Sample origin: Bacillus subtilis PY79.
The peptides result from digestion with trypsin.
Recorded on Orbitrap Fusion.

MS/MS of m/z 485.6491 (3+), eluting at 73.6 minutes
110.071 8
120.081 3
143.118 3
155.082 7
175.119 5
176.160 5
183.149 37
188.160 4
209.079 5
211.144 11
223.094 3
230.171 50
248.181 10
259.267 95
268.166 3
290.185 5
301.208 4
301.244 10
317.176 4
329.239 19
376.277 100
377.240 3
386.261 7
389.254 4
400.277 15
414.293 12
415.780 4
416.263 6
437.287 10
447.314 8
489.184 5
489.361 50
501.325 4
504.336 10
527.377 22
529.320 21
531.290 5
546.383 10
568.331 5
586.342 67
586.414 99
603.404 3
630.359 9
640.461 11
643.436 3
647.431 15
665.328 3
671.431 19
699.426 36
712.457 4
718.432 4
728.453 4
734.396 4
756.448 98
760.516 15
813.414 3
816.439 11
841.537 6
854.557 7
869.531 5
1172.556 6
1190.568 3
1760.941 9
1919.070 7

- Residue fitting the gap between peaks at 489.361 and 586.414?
  The observed gap, 97.053, agrees with the residue mass of proline (P), 97.053.

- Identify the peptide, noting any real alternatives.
    [TMT6plex]-VAEGLGLPIK[TMT6plex]	99%

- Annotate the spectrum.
  183.15 (internal-LP-CO), 211.14 (internal-LP), 230.17 (tag ion), 268.17 (internal-GLP), 301.24 (a(1)), 329.24 (b(1)), 376.28 (y(1)), 400.28 (b(2)), 489.36 (y(2)), 501.33 (a(3)), 529.32 (b(3)), 568.33 (b(4)-H2O), 586.34 (b(4)), 586.41 (y(3)), 671.43 (a(5)), 699.43 (b(5)), 728.45 (a(6)), 756.45 (b(6)), 841.54 (a(7)), 869.53 (b(7))

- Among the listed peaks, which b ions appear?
  b1, b2, b3, b4, b5, b6 and b7.

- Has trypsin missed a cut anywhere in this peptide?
  The peptide contains none.

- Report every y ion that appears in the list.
  y1, y2 and y3.

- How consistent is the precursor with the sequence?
  m/z calculated: 485.6497. Resulting error: -1.3 ppm.